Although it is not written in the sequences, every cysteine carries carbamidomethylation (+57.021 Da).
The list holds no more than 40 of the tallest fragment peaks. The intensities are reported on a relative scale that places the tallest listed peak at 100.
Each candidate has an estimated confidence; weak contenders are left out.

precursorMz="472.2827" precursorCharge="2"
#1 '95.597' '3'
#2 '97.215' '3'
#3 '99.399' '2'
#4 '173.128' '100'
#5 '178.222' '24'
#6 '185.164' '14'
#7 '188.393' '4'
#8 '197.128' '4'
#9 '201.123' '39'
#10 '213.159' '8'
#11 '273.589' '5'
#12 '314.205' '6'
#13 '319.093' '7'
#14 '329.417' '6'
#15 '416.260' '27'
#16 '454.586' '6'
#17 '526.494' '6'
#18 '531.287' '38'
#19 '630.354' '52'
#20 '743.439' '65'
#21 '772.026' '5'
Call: SIIVDIQR (99%)
Modifications: none | Mass error: +1.1 ppm | Share of listed intensity explained: 82% | Backbone bonds with an ion: 4 of 7 | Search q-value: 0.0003 | From protein: Decaprenylphosphoryl-beta-D-ribose oxidase (dprE1, A0R607) | Position in protein: 348-355 | Precursor neutral mass: 942.551 Da | Order not fixed by the main ion series: S1-I2, I6-R8
Matched peaks:
m/z 173.128: a2
m/z 743.439: y6
m/z 630.354: y5
m/z 201.123: b2
m/z 531.287: y4
m/z 416.260: y3
m/z 185.164: int. IV-28
m/z 213.159: int. IV
m/z 314.205: b3

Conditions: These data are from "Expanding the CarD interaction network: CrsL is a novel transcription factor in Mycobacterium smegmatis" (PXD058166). Organism(s): Mycolicibacterium smegmatis. Protease for the digest: trypsin. Fragmentation was carried out by HCD, with Orbitrap Fusion Lumos as the instrument.